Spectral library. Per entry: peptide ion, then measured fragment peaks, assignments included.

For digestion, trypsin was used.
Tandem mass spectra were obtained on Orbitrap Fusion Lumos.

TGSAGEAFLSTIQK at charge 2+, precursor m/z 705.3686
120.0806   3 "imm(F)"
129.1022   5 "y1-H2O"
130.0860   5 "y1-NH3"
131.0813   13 "a2"
147.1126   9 "y1"
159.0762   34 "b2"
187.0708   7 "int GE"
198.0869   7 "int GSA-H2O"
200.1031   3
201.0862   5 "int EA"
212.1029   7
216.0978   5 "int GSA"
218.1146   4 "a3"
228.0975   34 "b3-H2O"
229.1544   10
240.1346   3
242.1494   5 "int IQ"
246.1082   26 "b3"
257.1603   9 "y2-H2O"
258.1083   13 "int AGE"
258.1447   17 "y2-NH3"
271.1400   5
275.1707   17 "y2"
284.1603   5
299.1344   17 "b4-H2O"
317.1457   6 "b4"
327.1288   3
329.1453   4 "int AGEA"
332.1988   3 "int AFL"
338.1484   4
356.1553   9 "b5-H2O"
384.1510   3
388.2554   13 "y3"
398.1649   3
431.2314   3
467.1855   5
485.1981   8 "b6-H2O"
489.3028   17 "y4"
502.2647   3
503.2056   4 "b6"
523.2981   22
538.2206   3
556.2363   8 "b7-H2O"
574.2499   4 "b7"
576.3341   38 "y5"
647.8898   11
648.3822   11
665.9009   19
688.3301   3
689.4177   34 "y6"
696.8817   5
703.3031   4 "b8-H2O"
790.4926   21
816.3895   3 "b9-H2O"
836.4860   44 "y7"
907.5227   49 "y8"
1018.5495   3 "y9-H2O"
1036.5619   16 "y9"
1075.5736   3 "y10-H2O"
1093.5851   47 "y10"
1156.6973   4
1164.6205   15 "y11"
1251.6534   5 "y12"
1312.7822   100
Match probability: 0.99

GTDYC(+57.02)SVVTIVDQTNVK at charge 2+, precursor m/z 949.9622
133.0425   13 "imm(C(cam))"
136.0755   48 "imm(Y)"
141.0658   17 "b2-H2O"
147.1128   8 "y1"
159.0760   7 "b2"
178.2122   10
181.0967   16
215.1386   8 "int TI"
216.0982   7 "int TN"
230.0589   7 "int C(+57.02)S-H2O"
244.0927   6 "int DQ"
248.0706   7 "int C(+57.02)S"
251.1016   21 "int DY-CO"
256.0923   52 "b3-H2O"
274.1026   35 "b3"
279.0964   13 "int DY"
296.1954   10 "int VTI-H2O"
314.2051   7 "int VTI"
324.1034   16
327.1304   8
328.1493   6
329.1274   13 "int C(+57.02)SV-H2O"
343.1590   7 "int VDQ"
343.1997   6 "y3-NH3"
347.1385   14 "int C(+57.02)SV"
360.2225   25 "y3"
391.1609   8
407.1552   7
409.1695   26 "a4"
411.1344   7 "int YC(+57.02)S"
425.1667   7
434.1348   17
437.1659   12 "b4"
439.1260   10 "int DYC(+57.02)"
443.2206   6 "int QTNV"
454.1931   7
461.2706   32 "y4"
482.2978   8
492.1998   6
508.1520   5
540.2439   7
541.2319   9
558.2545   18
569.2032   5
571.3218   8 "y5-H2O"
572.3042   23 "y5-NH3"
589.3293   42 "y5"
605.2531   5
657.3237   6
658.3392   7
687.3321   8 "y6-NH3"
704.3578   58 "y6"
747.2659   8
765.2919   10 "b7-H2O"
803.4245   68 "y7"
871.4440   5
916.5040   34 "y8"
970.5212   9
1017.5578   99 "y9"
1019.5500   7
1116.6206   100 "y10"
1215.6903   21 "y11"
1302.7177   50 "y12"
1462.7489   18 "y13"
Match probability: 0.99

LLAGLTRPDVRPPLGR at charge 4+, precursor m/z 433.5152
112.0869   1 "imm(R-NH3)"
130.0684   1
157.1331   1
175.1188   2 "y1"
199.1802   14 "a2"
227.1752   4 "b2"
239.1499   6
241.1291   1
256.1763   4 "int VR"
277.1364   1
305.1313   1
442.2762   2 "y4"
479.2890   1
499.2977   2
522.3050   2 "y5-NH3"
539.3295   19 "y5"
620.3851   2
639.3932   3
640.3353   4
678.4026   1 "y6-NH3"
711.3771   35
794.4977   100 "y7"
824.4603   13
966.5466   3
1006.5783   3 "y9"
1203.6906   1
1246.6981   6 "y11-NH3"
1330.7540   1
1348.7676   2
1359.7823   2 "y12-NH3"
1373.7939   1
1416.8042   8 "y13-NH3"
1433.8281   3 "y13"
1487.8436   3 "y14-NH3"
1504.8682   28 "y14"
1617.9579   16 "y15"
Match probability: 0.99

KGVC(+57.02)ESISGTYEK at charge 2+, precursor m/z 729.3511
101.1067   3 "a1"
102.0541   4 "imm(E)"
129.0918   2
129.1020   30 "y1-H2O"
130.0861   11 "y1-NH3"
133.0424   3 "imm(C(cam))"
136.0755   22 "imm(Y)"
147.1125   16 "y1"
169.0967   2 "b2-NH3"
178.2130   2
183.1485   2
186.1225   3 "b2"
228.0966   2
240.1332   4
257.1968   3 "a3"
258.1443   16 "y2-H2O"
265.1180   3 "int TY"
267.1789   4 "b3-H2O"
276.1543   13 "y2"
285.1911   9 "b3"
290.0793   3 "int C(+57.02)E"
293.1124   4 "int YE"
317.1270   2 "int GVC(+57.02)"
359.1013   2 "int C(+57.02)ES-H2O"
377.1124   3 "int C(+57.02)ES"
439.2175   12 "y3"
445.2219   4 "b4"
487.7379   2
501.2417   2 "b10-H2O^2+"
538.2118   2
540.2628   3 "y4"
568.7755   2
574.2623   5 "b5"
597.2852   9 "y5"
661.2933   5 "b6"
666.3060   2 "y6-H2O"
684.3170   17 "y6"
720.3484   4 "precursor-H2O^2+"
746.3834   2 "a7"
757.3615   2
774.3790   10 "b7"
797.4034   6 "y7"
861.4092   6 "b8"
884.4356   11 "y8"
918.4266   7 "b9"
975.4580   2
1001.4663   13 "b10-H2O"
1013.4844   6 "y9"
1014.4752   3
1019.4785   17 "b10"
1155.5145   4
1164.5400   2 "b11-H2O"
1165.5245   2 "b11-NH3"
1173.5039   16 "y10"
1182.5353   8 "b11"
1272.5706   2 "y11"
1273.6013   2
1311.6050   4
1312.5889   4
1313.5760   2
1329.5955   16 "y12"
1331.5870   5
1440.6770   15
1457.6832   100 "precursor"
Match probability: 0.99

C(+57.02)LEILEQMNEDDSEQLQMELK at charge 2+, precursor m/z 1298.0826
102.0542   2 "imm(E)"
118.1486   2
130.0854   3 "y1-NH3"
131.2761   2
133.0426   4 "a1"
147.1122   5 "y1"
151.2960   2
155.1187   3
172.9492   3
177.3102   2
182.1068   3
183.1122   4
215.1384   5 "int LE-CO"
227.1751   3 "int IL"
229.0987   3
240.0971   4
242.1502   3 "int QL"
243.1323   12 "int LE"
244.0954   3
246.1269   30 "a2"
260.1965   8 "y2"
261.0891   4 "int ME"
274.1217   40 "b2"
312.1534   5
338.2083   4 "int LEI-H2O"
356.2166   5 "int LEI"
370.2047   4
371.1875   4
385.1534   8 "b3-H2O"
387.2068   4
389.1459   4 "int EQM"
389.2386   6 "y3"
403.1637   100 "b3"
407.2256   3
439.9595   3
488.2535   7 "a4"
516.2492   20 "b4"
520.2792   12 "y4"
629.3325   4 "b5"
630.3223   5 "y5-H2O"
631.3110   6 "y5-NH3"
648.3367   12 "y5"
758.3729   4 "b6"
761.4194   12 "y6"
785.2541   3
889.4805   10 "y7"
1018.5378   5
1105.5547   8 "y9"
1155.4108   4
1220.5710   7 "y10"
1334.4961   3
1335.6160   7 "y11"
1578.6665   5
Match probability: 0.99